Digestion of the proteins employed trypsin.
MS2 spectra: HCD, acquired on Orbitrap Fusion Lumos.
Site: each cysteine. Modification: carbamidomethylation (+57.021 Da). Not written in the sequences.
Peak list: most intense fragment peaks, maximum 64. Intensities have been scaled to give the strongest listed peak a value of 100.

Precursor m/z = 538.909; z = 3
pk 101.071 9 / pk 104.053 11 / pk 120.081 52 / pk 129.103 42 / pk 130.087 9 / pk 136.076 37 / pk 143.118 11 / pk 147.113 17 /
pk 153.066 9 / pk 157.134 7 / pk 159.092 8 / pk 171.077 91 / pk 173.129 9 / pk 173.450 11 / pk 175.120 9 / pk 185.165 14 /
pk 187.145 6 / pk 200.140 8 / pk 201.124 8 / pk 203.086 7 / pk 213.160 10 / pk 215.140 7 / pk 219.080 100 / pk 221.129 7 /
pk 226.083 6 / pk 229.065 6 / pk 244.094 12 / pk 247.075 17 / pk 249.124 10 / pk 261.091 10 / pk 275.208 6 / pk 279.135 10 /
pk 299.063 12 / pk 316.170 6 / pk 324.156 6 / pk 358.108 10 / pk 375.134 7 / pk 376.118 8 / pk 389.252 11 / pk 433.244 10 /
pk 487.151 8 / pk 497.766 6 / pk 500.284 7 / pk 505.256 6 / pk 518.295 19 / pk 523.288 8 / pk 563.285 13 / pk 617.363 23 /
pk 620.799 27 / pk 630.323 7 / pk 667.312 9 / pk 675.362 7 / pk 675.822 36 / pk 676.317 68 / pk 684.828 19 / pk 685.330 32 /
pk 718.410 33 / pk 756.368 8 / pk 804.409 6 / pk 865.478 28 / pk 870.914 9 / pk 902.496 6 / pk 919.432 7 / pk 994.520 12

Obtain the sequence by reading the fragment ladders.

The precursor at m/z 538.909 with charge 3+ has a neutral mass of 1613.705 Da.

y series, read from the C-terminus, beginning at water plus a proton (19.018):
y1 147.113: +128.095 = K
y2 275.208: +128.095 = K
y3 389.252: +114.044 = N
y4 518.295: +129.043 = E
y5 617.363: +99.068 = V
y6 718.410: +101.047 = T
y7 865.478: +147.068 = F
y8 994.520: +129.042 = E
From the last y ion up to MH+: 620.19 = a gap, not read here

Beginning at a proton (1.007), read the b ions from the N-terminus:
b2 247.075: +246.068 = a gap consistent with D + M
b3 375.134: +128.059 = Q

From b 375.134, y 994.520 and the neutral mass: 246.07 = a gap consistent with D + M

That gives [246.068]Q[246.07]EFTVENKK; these steps do not settle the rest.

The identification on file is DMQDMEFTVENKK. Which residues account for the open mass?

DM weighs 246.067, for the gap of 246.068.
DM weighs 246.067, for the gap of 246.07.
The whole peptide comes to 1613.707 Da, against 1613.705 measured.

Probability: 0.99
Peaks accounted for: 101.071 -> imm(Q) | 104.053 -> imm(M) | 120.081 -> imm(F) | 129.103 -> y1-H2O | 130.087 -> y1-NH3 | 147.113 -> y1 | 173.129 -> internal TV-CO | 201.124 -> internal TV | 219.080 -> a2 | 221.129 -> internal FT-CO | 229.065 -> b2-H2O | 244.094 -> internal QD | 247.075 -> b2 | 249.124 -> internal FT | 261.091 -> internal ME | 275.208 -> y2 | 358.108 -> b3-NH3 | 375.134 -> b3 | 376.118 -> internal DME | 389.252 -> y3 | 433.244 -> y7 2+ | 497.766 -> y8 2+ | 500.284 -> y4-H2O | 518.295 -> y4 | 563.285 -> y9 2+ | 617.363 -> y5 | 620.799 -> y10 2+ | 675.822 -> y11-H2O 2+ | 676.317 -> y11-NH3 2+ | 684.828 -> y11 2+ | 685.330 -> y11 2+ isotope | 718.410 -> y6 | 865.478 -> y7 | 994.520 -> y8